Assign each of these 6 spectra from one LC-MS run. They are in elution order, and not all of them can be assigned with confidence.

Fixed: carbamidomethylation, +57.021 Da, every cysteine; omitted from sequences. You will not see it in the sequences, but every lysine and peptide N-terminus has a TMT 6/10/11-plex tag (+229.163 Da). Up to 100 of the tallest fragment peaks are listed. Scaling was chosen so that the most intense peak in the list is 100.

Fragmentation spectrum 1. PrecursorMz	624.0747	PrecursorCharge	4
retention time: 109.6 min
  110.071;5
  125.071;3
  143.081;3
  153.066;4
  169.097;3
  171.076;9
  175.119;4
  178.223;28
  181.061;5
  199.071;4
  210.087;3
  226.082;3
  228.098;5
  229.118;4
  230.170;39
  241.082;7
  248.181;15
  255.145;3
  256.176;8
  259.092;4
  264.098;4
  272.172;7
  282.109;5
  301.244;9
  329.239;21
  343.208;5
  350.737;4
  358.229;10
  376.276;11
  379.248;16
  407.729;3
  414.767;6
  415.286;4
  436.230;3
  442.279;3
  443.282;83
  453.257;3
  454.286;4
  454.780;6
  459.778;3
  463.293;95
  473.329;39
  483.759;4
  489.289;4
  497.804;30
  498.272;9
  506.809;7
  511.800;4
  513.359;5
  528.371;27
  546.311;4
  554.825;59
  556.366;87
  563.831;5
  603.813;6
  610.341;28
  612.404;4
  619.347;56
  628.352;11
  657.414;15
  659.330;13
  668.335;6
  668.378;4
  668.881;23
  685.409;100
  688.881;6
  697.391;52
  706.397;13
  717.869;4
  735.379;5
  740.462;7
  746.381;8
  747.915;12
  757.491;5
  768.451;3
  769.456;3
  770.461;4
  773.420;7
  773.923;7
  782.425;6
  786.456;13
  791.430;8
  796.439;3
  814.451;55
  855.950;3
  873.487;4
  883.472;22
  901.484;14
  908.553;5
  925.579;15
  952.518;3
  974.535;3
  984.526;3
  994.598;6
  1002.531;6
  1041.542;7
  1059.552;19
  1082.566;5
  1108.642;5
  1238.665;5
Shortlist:
* VNLEESTGVENS[Phospho]PAGARPK [0.99]
Modifications: phosphorylation on S12 | Cleavages seen: 16 of 18 | Precursor neutral mass: 2492.270 Da
Peak labels: {"y(1)": 376.276, "y(2)": 473.329, "y(4) 2+": 350.737, "y(5)": 757.491, "y(5) 2+": 379.248, "y(6) 2+": 414.767, "y(7)": 925.579, "y(7) 2+": 463.293, "y(9) 2+": 603.813, "y(10) 2+": 668.335, "y(11) 2+": 717.869, "y(12) 2+": 746.381, "b(1)": 329.239, "b(2)": 443.282, "b(3)": 556.366, "b(4)": 685.409, "b(5)": 814.451, "b(6)": 901.484, "b(7)": 1002.531, "b(8)": 1059.552, "y(3)-NH3": 612.404, "y(5)-NH3": 740.462, "y(7)-NH3": 908.553, "y(7)-NH3 2+": 454.780, "y(8)-H3PO4": 994.598, "y(8)-H3PO4 2+": 497.804, "y(9)-H3PO4": 1108.642, "y(9)-H3PO4 2+": 554.825, "y(10)-H3PO4 2+": 619.347, "y(10)-H2O 2+": 659.330, "y(11)-H3PO4 2+": 668.881, "y(12)-H3PO4 2+": 697.391, "y(13)-H3PO4 2+": 747.915, "y(14)-H3PO4 2+": 791.430, "y(15)-H3PO4 2+": 855.950, "b(4)-NH3": 668.378, "b(5)-H2O": 796.439, "b(6)-H2O": 883.472, "b(7)-H2O": 984.526, "b(8)-H2O": 1041.542, "a(1)": 301.244, "a(2)": 415.286, "a(3)": 528.371, "a(4)": 657.414, "a(5)": 786.456, "a(6)": 873.487, "a(7)": 974.535, "int(PA)": 169.097, "int(VE)": 229.118, "int(EE-H2O)": 241.082, "int(EE)": 259.092, "int(PAGAR)": 453.257, "tag ion": 230.170}

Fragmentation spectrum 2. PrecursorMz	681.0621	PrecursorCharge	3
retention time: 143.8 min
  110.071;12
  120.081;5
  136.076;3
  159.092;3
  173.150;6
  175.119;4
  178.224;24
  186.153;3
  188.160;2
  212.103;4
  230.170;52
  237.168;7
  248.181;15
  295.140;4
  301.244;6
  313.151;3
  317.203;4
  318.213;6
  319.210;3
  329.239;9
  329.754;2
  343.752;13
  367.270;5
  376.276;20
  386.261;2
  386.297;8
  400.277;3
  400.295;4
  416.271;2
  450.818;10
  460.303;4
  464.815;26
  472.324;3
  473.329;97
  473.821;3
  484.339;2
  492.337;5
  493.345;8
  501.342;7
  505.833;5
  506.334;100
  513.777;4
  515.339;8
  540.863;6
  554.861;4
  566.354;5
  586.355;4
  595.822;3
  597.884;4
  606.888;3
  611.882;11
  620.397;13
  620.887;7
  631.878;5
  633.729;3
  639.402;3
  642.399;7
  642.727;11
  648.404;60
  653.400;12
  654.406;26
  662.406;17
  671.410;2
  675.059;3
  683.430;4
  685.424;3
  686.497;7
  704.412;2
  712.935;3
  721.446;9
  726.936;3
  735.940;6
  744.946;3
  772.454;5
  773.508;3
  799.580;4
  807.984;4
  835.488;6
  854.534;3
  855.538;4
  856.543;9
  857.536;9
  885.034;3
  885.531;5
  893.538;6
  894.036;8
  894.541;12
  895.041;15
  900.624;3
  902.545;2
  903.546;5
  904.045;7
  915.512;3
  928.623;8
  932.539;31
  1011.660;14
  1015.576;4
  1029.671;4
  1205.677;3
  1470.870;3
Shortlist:
* VKLET[Phospho]PNTFPK [0.99]
Modifications: phosphorylation on T5 | Cleavages seen: 10 of 10 | Precursor neutral mass: 2040.164 Da
Peak labels: {"y(1)": 376.276, "y(2)": 473.329, "y(2) 2+": 237.168, "y(3)": 620.397, "y(4)": 721.446, "y(5)": 835.488, "y(6)": 932.539, "b(1)": 329.239, "b(2)": 686.497, "b(2) 2+": 343.752, "b(3)": 799.580, "b(3) 2+": 400.295, "b(4)": 928.623, "b(4) 2+": 464.815, "y(4)-NH3": 704.412, "y(6)-NH3": 915.512, "y(7)-H3PO4": 1015.576, "y(10)-H3PO4 2+": 807.984, "b(5)-H3PO4": 1011.660, "b(5)-H3PO4 2+": 506.334, "b(6)-H3PO4 2+": 554.861, "b(7)-H3PO4 2+": 611.882, "b(8)-H3PO4 2+": 662.406, "b(9)-H3PO4": 1470.870, "b(9)-H3PO4 2+": 735.940, "a(1)": 301.244, "a(4)": 900.624, "p-H3PO4 3+": 648.404, "p-H2O 3+": 675.059, "int(PN)": 212.103, "int(PNT-H2O)": 295.140, "int(PNT)": 313.151, "Imm-F": 120.081, "tag ion": 230.170}

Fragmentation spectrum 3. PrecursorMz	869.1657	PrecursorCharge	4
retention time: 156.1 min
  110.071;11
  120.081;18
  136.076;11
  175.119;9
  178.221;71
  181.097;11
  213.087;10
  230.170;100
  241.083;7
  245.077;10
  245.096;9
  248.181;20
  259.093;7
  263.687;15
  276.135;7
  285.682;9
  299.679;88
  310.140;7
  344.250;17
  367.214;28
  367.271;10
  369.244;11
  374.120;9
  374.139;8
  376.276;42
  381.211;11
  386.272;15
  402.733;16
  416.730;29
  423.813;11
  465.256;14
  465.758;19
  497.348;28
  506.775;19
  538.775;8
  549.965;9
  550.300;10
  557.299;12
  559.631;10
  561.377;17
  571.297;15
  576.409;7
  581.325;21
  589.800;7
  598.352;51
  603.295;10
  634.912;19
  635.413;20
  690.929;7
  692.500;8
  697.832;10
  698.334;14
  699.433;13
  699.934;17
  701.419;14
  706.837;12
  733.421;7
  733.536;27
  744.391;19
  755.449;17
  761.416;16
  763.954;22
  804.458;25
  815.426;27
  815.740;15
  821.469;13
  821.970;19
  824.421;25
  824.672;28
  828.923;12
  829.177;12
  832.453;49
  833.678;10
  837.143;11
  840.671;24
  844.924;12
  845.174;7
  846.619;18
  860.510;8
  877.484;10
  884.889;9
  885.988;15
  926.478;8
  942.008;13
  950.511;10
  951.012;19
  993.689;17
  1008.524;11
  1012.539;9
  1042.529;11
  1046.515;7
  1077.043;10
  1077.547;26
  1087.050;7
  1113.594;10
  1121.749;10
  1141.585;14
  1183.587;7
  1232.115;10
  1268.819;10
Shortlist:
* RPDYAPM[Oxidation]ESS[Phospho]DEEDEEFQFIKK [0.60]
* RPDYAPM[Oxidation]ES[Phospho]SDEEDEEFQFIKK [0.35]
The site of the modification is ambiguous.
Precursor neutral mass: 3472.634 Da
Peak labels, taking the likeliest candidate: {"y(1)": 376.276, "y(2)": 733.536, "y(2) 2+": 367.271, "y(3)": 846.619, "y(3) 2+": 423.813, "y(4)": 993.689, "y(4) 2+": 497.348, "y(5)": 1121.749, "y(5) 2+": 561.377, "y(6)": 1268.819, "y(6) 2+": 634.912, "y(7) 2+": 699.433, "y(8) 2+": 763.954, "y(9) 2+": 821.469, "y(10) 2+": 885.988, "y(11) 2+": 950.511, "b(1)": 386.272, "b(3)": 598.352, "b(3) 2+": 299.679, "b(4)": 761.416, "b(4) 2+": 381.211, "b(5)": 832.453, "b(5) 2+": 416.730, "b(6) 2+": 465.256, "b(7) 2+": 538.775, "b(8) 2+": 603.295, "y(10)-NH3 2+": 877.484, "y(13)-H3PO4 2+": 1042.529, "b(3)-NH3": 581.325, "b(4)-NH3": 744.391, "b(5)-NH3": 815.426, "b(7)-CH4SO": 1012.539, "b(8)-CH4SO": 1141.585, "a(4)": 733.421, "a(5)": 804.458, "int(PD)": 213.087, "int(EE-H2O)": 241.083, "int(DE)": 245.077, "int(PM[Oxidation])": 245.096, "int(EE)": 259.093, "int(FQ)": 276.135, "int(DEE)": 374.120, "int(PM[Oxidation]E)": 374.139, "Imm-F": 120.081, "Imm-Y": 136.076, "tag ion": 230.170, "y(6) 2+ isotope": 635.413, "y(7) 2+ isotope": 699.934, "y(9) 2+ isotope": 821.970, "y(11) 2+ isotope": 951.012}

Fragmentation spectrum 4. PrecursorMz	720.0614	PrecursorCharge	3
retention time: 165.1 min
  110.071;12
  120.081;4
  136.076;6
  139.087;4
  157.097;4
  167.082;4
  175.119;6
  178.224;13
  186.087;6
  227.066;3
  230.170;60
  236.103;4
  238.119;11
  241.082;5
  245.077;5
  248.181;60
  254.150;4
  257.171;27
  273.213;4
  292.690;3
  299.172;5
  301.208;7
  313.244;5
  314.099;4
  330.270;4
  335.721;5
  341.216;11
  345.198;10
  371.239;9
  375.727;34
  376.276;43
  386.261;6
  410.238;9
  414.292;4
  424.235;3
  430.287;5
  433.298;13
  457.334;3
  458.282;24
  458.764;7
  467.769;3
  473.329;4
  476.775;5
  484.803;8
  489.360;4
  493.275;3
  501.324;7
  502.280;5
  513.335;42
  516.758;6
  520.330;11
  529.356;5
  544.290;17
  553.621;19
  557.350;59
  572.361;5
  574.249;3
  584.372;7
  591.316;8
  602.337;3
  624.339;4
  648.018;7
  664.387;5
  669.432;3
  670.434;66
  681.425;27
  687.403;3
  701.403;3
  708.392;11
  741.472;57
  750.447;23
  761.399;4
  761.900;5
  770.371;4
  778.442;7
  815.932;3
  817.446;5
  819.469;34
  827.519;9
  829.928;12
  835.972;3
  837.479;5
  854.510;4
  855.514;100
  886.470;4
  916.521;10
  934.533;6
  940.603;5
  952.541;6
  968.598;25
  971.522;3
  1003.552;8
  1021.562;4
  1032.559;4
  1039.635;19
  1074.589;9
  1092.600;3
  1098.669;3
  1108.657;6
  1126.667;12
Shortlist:
* DLVLANLASPSS[Phospho]PAHK [0.98]
Modifications: phosphorylation on S12 | Cleavages seen: 13 of 15 | Precursor neutral mass: 2157.162 Da
Peak labels: {"y(1)": 376.276, "y(2)": 513.335, "y(2) 2+": 257.171, "y(3)": 584.372, "y(3) 2+": 292.690, "y(4)": 681.425, "y(4) 2+": 341.216, "y(7) 2+": 516.758, "b(1)": 345.198, "b(2)": 458.282, "b(3)": 557.350, "b(4)": 670.434, "b(5)": 741.472, "b(6)": 855.514, "b(7)": 968.598, "b(8)": 1039.635, "b(9)": 1126.667, "y(5)-H3PO4": 750.447, "y(5)-H3PO4 2+": 375.727, "y(6)-H3PO4": 837.479, "y(7)-H3PO4": 934.533, "y(7)-H3PO4 2+": 467.769, "y(8)-H3PO4": 1021.562, "y(9)-H3PO4": 1092.600, "b(9)-H2O": 1108.657, "a(2)": 430.287, "a(3)": 529.356, "a(6)": 827.519, "a(7)": 940.603, "a(9)": 1098.669, "p-H3PO4 3+": 687.403, "int(AN)": 186.087, "int(LAN)": 299.172, "Imm-H": 110.071, "tag ion": 230.170}

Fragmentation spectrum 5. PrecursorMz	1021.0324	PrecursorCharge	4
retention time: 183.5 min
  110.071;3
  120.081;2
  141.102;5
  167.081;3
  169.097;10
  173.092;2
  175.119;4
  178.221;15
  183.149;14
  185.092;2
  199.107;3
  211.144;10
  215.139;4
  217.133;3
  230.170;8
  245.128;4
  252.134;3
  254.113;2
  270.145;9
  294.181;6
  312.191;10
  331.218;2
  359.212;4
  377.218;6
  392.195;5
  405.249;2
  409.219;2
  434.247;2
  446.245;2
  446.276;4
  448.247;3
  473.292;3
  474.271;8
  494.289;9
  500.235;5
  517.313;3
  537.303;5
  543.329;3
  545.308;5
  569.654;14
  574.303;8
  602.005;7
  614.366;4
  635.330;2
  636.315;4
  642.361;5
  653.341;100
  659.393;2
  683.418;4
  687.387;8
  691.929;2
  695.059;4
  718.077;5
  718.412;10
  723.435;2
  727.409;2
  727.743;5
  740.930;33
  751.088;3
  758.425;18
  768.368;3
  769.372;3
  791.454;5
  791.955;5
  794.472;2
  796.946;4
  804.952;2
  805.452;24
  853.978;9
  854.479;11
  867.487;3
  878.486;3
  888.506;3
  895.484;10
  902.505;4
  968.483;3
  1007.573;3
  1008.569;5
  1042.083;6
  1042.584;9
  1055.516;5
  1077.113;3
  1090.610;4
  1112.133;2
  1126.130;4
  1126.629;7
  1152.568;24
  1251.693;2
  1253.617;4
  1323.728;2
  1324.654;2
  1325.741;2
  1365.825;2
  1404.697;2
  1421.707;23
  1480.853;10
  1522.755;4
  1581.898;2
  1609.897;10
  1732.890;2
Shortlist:
* ESQLAHIKDEPPPLS[Phospho]PAPLTPATPSSLDPFFSR [0.99]
Modifications: phosphorylation on S15 | Cleavages seen: 25 of 32 | Precursor neutral mass: 4080.100 Da
Peak labels: {"y(1)": 175.119, "y(3)": 409.219, "y(5)": 653.341, "y(6)": 768.368, "y(8)": 968.483, "y(9)": 1055.516, "y(10)": 1152.568, "y(11)": 1253.617, "y(12)": 1324.654, "y(13)": 1421.707, "y(14)": 1522.755, "y(16)": 1732.890, "b(1)": 359.212, "b(2)": 446.245, "b(3)": 574.303, "b(4)": 687.387, "b(5)": 758.425, "b(6)": 895.484, "b(6) 2+": 448.247, "b(7)": 1008.569, "b(8)": 1365.825, "b(8) 2+": 683.418, "b(9)": 1480.853, "b(9) 2+": 740.930, "b(9) 3+": 494.289, "b(10)": 1609.897, "b(10) 2+": 805.452, "b(10) 3+": 537.303, "b(11) 2+": 853.978, "b(11) 3+": 569.654, "b(12) 2+": 902.505, "b(12) 3+": 602.005, "b(14) 2+": 1007.573, "y(2)-NH3": 245.128, "y(3)-NH3": 392.195, "y(5)-H2O": 635.330, "y(5)-NH3": 636.315, "b(10)-NH3 2+": 796.946, "b(15)-H3PO4 2+": 1042.083, "b(16)-H3PO4 2+": 1090.610, "b(17)-H3PO4 2+": 1126.130, "a(1)": 331.218, "a(4)": 659.393, "a(6)": 867.487, "a(10)": 1581.898, "int(PA-CO)": 141.102, "int(PS-H2O)": 167.081, "int(PA)": 169.097, "int(AT)": 173.092, "int(PL-CO)": 183.149, "int(PS)": 185.092, "int(TP)": 199.107, "int(PL)": 211.144, "int(LT)": 215.139, "int(TPA-H2O)": 252.134, "int(TPA)": 270.145, "int(PLT-H2O)": 294.181, "int(PLT)": 312.191, "int(PPPL)": 405.249, "int(KD)": 473.292, "int(PSSLD)": 500.235, "int(HIKD)": 723.435, "Imm-H": 110.071, "Imm-F": 120.081, "tag ion": 230.170, "b(11) 2+ isotope": 854.479, "b(15)-H3PO4 2+ isotope": 1042.584, "b(17)-H3PO4 2+ isotope": 1126.629}

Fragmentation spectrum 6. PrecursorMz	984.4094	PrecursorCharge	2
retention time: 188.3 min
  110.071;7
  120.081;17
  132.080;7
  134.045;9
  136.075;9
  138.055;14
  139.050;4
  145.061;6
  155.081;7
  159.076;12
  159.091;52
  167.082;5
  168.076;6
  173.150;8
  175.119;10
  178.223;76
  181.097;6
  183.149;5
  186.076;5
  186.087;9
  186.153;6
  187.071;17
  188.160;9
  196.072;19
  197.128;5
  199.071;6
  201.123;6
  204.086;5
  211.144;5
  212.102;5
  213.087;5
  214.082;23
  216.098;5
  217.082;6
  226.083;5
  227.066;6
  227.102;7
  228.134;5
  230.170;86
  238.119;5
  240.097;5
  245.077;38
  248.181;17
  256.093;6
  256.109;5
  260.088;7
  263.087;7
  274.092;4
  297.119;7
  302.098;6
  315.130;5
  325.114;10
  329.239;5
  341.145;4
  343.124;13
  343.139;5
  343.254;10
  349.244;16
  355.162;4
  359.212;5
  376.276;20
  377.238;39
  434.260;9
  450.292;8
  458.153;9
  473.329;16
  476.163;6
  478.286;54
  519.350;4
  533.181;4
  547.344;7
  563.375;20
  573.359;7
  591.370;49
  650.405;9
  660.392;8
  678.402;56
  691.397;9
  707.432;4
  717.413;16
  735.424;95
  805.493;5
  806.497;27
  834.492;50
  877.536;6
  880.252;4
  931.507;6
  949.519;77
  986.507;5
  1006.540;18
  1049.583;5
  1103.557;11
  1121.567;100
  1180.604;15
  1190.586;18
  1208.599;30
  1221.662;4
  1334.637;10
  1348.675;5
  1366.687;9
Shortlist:
* FTLSGVDGDSWS[Phospho]SGED [0.80]
* FTLSGVDGDSWSS[Phospho]GED [0.15]
The site of the modification is ambiguous.
Precursor neutral mass: 1966.804 Da
Peak labels, taking the likeliest candidate: {"y(1)": 134.045, "y(2)": 263.087, "b(1)": 377.238, "b(2)": 478.286, "b(3)": 591.370, "b(4)": 678.402, "b(5)": 735.424, "b(6)": 834.492, "b(7)": 949.519, "b(8)": 1006.540, "b(9)": 1121.567, "b(10)": 1208.599, "y(2)-H2O": 245.077, "y(3)-H2O": 302.098, "y(5)-H3PO4": 476.163, "b(3)-H2O": 573.359, "b(4)-H2O": 660.392, "b(5)-H2O": 717.413, "b(7)-H2O": 931.507, "b(9)-H2O": 1103.557, "b(10)-H2O": 1190.586, "a(1)": 349.244, "a(2)": 450.292, "a(3)": 563.375, "a(4)": 650.405, "a(5)": 707.432, "a(6)": 806.497, "a(10)": 1180.604, "int(SG)": 145.061, "int(GE-CO)": 159.076, "int(GE)": 187.071, "int(LS)": 201.123, "int(GDS)": 260.088, "Imm-F": 120.081, "Imm-W": 159.091, "tag ion": 230.170}

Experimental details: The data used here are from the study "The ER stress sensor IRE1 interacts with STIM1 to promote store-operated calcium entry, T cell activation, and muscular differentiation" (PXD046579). The sample was obtained from Mus musculus. Recorded for this sample: strain: mouse embryonic fibroblasts; material: cells; medium: 25 mM glucose medium; extract: Fe-NTA phosphopeptide enrichment; mixed genotypes: IRE1 knockout and IRE1 knockout with IRE1-HA re-expression. The proteins had been digested by trypsin. MS instrument: Orbitrap Fusion Lumos | fragmentation: HCD.